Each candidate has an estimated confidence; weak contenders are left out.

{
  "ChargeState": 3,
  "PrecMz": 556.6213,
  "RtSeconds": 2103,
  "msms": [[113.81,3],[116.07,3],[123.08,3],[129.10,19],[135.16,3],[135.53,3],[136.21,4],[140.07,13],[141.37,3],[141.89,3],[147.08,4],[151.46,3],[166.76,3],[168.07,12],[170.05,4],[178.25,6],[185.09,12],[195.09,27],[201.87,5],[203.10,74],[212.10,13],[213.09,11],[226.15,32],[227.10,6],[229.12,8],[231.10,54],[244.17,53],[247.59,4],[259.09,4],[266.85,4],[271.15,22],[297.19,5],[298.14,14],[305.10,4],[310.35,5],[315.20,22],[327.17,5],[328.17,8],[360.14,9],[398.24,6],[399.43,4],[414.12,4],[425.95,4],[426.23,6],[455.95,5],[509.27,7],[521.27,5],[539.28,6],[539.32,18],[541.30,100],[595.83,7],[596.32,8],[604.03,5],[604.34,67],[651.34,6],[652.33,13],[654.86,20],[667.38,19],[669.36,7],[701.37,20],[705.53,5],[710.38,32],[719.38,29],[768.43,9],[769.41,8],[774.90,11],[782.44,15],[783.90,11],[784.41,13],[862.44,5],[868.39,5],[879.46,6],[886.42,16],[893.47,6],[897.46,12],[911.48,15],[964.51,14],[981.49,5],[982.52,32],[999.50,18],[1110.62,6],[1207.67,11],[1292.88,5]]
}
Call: TEETPKAELQPEAPK
Confidence in the match: 99%
Chemical formula: C72H118N18O27 | Theoretical neutral mass: 1666.8414 Da | Mass error: +0.4 ppm | Explained intensity: 75% | Observed mass: 1666.842 Da
What each peak is: y5 (541.30), a2 (203.10), y11^2 (604.34), b2 (231.10), y2 (244.17), y13-H2O^2 (710.38), y2-H2O (226.15), y9 (982.52), y13^2 (719.38), y5^2 (271.15), y3 (315.20), y12^2 (654.86), internal-PKAELQ (667.38), y1-H2O (129.10), internal-PKAEL (539.32), b9 (999.50), b8 (886.42), y7 (782.44), y8 (911.48), internal-PEA (298.14), y9-H2O (964.51), y14^2 13C (784.41), y6-NH3 (652.33), y14-H2O^2 (774.90), y14^2 (783.90), b2-H2O (213.09), y11 (1207.67), b3 (360.14), y11-NH3^2 13C (596.32), y11-NH3^2 (595.83), y6 (669.36), y6-H2O (651.34), internal-PE (227.10), y10 (1110.62), y8-H2O (893.47), internal-TPKA (398.24), y4-H2O (426.23), b9-H2O (981.49), y3-H2O (297.19), internal-EE (259.09)

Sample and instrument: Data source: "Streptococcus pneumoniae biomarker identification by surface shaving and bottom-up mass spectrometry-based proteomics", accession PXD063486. Biological source: Streptococcus pneumoniae. Experimental condition: strain: CCUG 17113; material: intact cells (surface-shaved peptides); medium: Columbia agar with 5% horse blood; time: 18 h (stationary phase); extract: trypsin surface shaving; method: Orbitrap Fusion Lumos, DDA. Proteolysis: trypsin.